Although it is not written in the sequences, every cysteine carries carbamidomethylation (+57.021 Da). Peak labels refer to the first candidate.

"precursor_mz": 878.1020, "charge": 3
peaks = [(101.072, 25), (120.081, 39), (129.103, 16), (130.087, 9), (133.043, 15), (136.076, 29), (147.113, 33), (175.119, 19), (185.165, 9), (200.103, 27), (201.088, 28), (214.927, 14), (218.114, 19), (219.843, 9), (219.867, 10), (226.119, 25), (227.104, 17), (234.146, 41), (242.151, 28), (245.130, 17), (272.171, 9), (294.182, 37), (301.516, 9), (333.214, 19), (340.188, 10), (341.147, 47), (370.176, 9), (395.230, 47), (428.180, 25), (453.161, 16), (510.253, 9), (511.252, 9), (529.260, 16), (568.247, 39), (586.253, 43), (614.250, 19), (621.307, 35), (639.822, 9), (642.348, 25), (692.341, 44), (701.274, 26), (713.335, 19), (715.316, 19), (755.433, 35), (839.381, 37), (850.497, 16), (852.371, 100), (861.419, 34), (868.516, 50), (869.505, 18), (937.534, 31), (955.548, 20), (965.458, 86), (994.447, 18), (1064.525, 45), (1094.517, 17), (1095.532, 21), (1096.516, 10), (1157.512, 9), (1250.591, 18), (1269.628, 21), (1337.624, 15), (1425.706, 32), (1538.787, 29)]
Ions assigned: 852.371 (y7), 965.458 (y8), 868.516 (b9), 341.147 (internal PQD), 1064.525 (y9), 692.341 (y6), 234.146 (y2), 839.381 (y15++), 755.433 (b8), 621.307 (y5), 147.113 (y1), 937.534 (b10-H2O), 642.348 (b7), 226.119 (internal PQ), 101.072 (Imm-Q), 428.180 (internal SPQD), 955.548 (b10), 333.214 (y3), 1250.591 (y11), 129.103 (y1-H2O), 529.260 (b6), 1337.624 (y12), 133.043 (Imm-C(cam)), 511.252 (b6-H2O), 130.087 (y1-NH3)
Top hit: SPGTSVLLLSPQDSGEVLCACQVSK (confident)
Error: -1.6 ppm; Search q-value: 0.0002; From protein: Alanine--tRNA ligase (AARS2, A0A8V0Z700); Organism: Gallus gallus; Measured neutral mass: 2631.284 Da; Stretches of unproven order: S1-V6, P11-D13, G15-E16, C21-Q22

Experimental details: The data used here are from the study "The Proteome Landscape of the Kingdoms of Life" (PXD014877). A survey of the proteomes of about 100 taxonomically diverse organisms from all kingdoms of life (bacteria, archaea, protists, fungi, plants, animals), measured with one standardized workflow using a microstructured chromatography column. Eukaryotic digests were split into 8 high-pH reversed-phase fractions, while prokaryotes were measured as single runs. The data are used to compare proteome composition across species and to train peptide property prediction. Sample conditions: organism: Gallus gallus; fraction: high-pH fraction 7. For digestion, trypsin was used. Fragmentation by HCD; spectra measured on Q Exactive.